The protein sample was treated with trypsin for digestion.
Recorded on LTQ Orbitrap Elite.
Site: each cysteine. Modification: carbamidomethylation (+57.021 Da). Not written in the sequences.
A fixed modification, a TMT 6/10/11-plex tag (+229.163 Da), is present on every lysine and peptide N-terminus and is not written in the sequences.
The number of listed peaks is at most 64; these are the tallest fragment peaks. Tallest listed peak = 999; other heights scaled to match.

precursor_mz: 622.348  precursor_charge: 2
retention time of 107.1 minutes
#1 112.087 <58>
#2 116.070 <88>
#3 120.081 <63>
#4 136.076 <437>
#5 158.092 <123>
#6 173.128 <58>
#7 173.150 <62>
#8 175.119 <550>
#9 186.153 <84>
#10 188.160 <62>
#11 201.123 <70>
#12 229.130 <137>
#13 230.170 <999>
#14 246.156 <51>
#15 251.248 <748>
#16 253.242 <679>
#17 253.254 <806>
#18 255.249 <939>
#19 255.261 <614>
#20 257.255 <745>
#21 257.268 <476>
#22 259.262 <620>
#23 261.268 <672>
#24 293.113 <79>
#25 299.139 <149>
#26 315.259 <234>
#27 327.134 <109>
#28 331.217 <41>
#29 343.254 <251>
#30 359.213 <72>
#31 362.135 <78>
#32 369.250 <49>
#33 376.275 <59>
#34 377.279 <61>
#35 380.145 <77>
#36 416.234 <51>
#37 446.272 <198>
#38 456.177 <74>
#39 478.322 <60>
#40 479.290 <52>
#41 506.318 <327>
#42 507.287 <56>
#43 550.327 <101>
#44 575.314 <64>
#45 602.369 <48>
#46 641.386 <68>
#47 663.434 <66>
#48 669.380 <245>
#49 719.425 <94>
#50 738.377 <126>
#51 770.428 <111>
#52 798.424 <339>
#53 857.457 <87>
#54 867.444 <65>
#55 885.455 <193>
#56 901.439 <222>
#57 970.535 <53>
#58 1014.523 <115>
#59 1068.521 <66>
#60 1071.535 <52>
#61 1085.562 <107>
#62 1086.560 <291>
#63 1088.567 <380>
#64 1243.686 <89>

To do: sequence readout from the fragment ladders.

Precursor m/z 622.348, charge 2+, neutral mass 1242.681 Da.

The y ions, taken from the C-terminus, build up from water plus a proton (19.018):
y1 175.119: +156.101 = R
y2 246.156: +71.037 = A
y4 446.272: +200.116 = tentatively L/I + S, or T + V, order unknown
y5 575.314: +129.042 = E
y6 738.377: +163.063 = Y
y7 901.439: +163.062 = Y
From the last y ion up to MH+: 342.25 = L/I with the terminal +229.16

b series, N-terminal end first, starting from the mass of a proton (1.007):
b1 343.254: +342.247 = L/I with the terminal +229.16
b2 506.318: +163.064 = Y
b3 669.380: +163.062 = Y
b4 798.424: +129.044 = E
b5 885.455: +87.031 = S
Whole peptide (MH+, less water) minus the last b ion: 340.22 = an open gap

b 885.455 plus y 246.156 differs from the neutral mass plus two protons by 113.08 = L/I

LYYESLAR matches; calculated mass 1242.681 Da. Telling L from I takes more than these masses.

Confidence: 99%
Fragment annotation: y1 +R = 175.119; y2 +A = 246.156; y4 +SL = 446.272; y5 +E = 575.314; y6 +Y = 738.377; y7 +Y = 901.439; b1 +L = 343.254; b2 +Y = 506.318; b3 +Y = 669.380; b4 +E = 798.424; b5 +S = 885.455; y1-NH3 = 158.092; y2-NH3 = 229.130; b5-H2O = 867.444; a1 = 315.259; a2 = 478.322; a3 = 641.386; a4 = 770.428; a5 = 857.457; p = 1243.686; int. YES-H2O = 362.135; int. YES = 380.145; int. YYE = 456.177; Imm-R-NH3 = 112.087; Imm-Y = 136.076; whole tag = 230.170